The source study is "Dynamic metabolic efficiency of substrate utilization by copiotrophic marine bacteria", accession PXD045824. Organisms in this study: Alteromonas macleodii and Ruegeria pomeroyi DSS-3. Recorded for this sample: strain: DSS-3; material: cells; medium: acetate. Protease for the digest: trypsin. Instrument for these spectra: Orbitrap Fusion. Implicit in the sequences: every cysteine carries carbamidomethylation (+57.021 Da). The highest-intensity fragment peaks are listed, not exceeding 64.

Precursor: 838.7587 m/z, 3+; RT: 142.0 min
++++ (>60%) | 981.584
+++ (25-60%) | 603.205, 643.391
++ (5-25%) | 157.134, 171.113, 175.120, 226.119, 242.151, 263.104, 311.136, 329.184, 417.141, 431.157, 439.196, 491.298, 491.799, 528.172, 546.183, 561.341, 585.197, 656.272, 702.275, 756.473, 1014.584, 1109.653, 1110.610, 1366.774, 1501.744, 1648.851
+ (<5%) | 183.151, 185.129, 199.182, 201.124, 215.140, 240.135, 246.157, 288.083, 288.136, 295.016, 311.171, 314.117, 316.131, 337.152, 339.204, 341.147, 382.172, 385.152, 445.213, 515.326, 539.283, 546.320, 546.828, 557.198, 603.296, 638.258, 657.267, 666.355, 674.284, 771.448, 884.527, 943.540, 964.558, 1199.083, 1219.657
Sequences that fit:
1. [Gln->pyro-Glu]-QGFDDGVFDLAGSLQPQLGGGILAR	confident
Modifications: cyclisation to pyroglutamate on the N-terminus; Elemental formula: C112H172N30O36; Monoisotopic mass: 2513.2551 Da; Source protein: YCII-related domain-containing protein (SPO1901, Q5LS68); Precursor neutral mass: 2513.254 Da; Residues whose order the peaks leave open: Q1-F3, F8-A11, G12-L14, G19-L23
Fragment annotation: y10+ at 981.58 | y7+ at 643.39 | b6+ at 603.21 | y8+ at 756.47 | int QP at 226.12 | b6-H2O+ at 585.20 | y1+ at 175.12 | b5+ at 546.18 | int LQ at 242.15 | y10++ 13C at 491.80 | b7+ at 702.28 | y10++ at 491.30 | b4+ at 431.16 | y11+ at 1109.65 | int LA-CO at 157.13 | y14+ at 1366.77 | b5-H2O+ at 528.17 | int LG at 171.11 | int FD at 263.10 | int SLQ at 329.18 | a3+ at 288.14 | a7+ at 674.28 | int SL at 201.12 | int LA at 185.13 | int LQP at 339.20 | int DDG at 288.08 | y10-NH3+ at 964.56 | y2+ at 246.16 | b3+ at 316.13 | y9+ at 884.53 | int SLQ-H2O at 311.17